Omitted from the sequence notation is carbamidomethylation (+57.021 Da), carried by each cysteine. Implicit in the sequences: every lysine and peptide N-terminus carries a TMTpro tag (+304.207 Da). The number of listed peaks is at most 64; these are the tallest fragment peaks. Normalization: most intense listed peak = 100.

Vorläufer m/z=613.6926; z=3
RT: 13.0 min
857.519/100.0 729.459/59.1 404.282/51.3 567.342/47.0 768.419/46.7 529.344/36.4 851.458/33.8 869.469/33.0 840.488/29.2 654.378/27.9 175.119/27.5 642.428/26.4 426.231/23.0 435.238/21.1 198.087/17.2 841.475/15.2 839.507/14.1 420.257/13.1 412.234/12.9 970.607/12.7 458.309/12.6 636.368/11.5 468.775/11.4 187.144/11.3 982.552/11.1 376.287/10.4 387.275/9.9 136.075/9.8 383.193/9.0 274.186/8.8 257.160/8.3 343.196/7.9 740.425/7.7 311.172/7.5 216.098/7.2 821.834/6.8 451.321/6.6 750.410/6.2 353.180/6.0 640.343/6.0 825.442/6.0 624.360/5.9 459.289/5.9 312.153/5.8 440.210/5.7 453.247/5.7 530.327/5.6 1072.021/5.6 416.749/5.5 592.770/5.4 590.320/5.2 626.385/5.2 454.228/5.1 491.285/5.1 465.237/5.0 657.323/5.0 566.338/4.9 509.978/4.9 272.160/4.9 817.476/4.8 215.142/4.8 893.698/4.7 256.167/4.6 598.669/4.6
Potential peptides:
1. VYSNTIQSLAAIVR	high
Modifications: only the fixed ones | Elemental formula: C76[13C]7H140N20[15N]2O24 | Precursor mass error: -1.4 ppm | Bonds covered: 13 of 13 | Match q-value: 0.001 | From protein: Guanine nucleotide-binding protein G(o) subunit alpha (GNAO1, P09471) | Residues: 73-86 | Precursor neutral mass: 1838.056 Da | Order taken from the database: none
Peak identities: {"175.119": "y1+", "274.186": "y2+", "387.275": "y3+", "458.309": "y4+", "529.344": "y5+", "642.428": "y6+", "729.459": "y7+", "857.519": "y8+", "970.607": "y9+", "404.282": "b1+", "567.342": "b2+", "654.378": "b3+", "768.419": "b4+", "869.469": "b5+", "982.552": "b6+", "257.160": "y2-NH3+", "839.507": "y8-H2O+", "840.488": "y8-NH3+", "420.257": "y8-H2O++", "636.368": "b3-H2O+", "750.410": "b4-H2O+", "851.458": "b5-H2O+", "376.287": "a1+", "626.385": "a3+", "740.425": "a4+", "841.475": "a5+", "198.087": "int NT-H2O", "216.098": "int NT", "256.167": "int LAA", "272.160": "int SLA", "343.196": "int TIQ", "136.075": "immonium Y"}

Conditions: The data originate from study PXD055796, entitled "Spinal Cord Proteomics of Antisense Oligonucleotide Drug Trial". Sample organism: Homo sapiens. Recorded for this sample: run type: fraction series; material: spinal cord tissue; extract: high-pH reversed-phase peptide fraction; fraction: 25. Protein cleavage by trypsin. Acquired on Orbitrap Astral with HCD.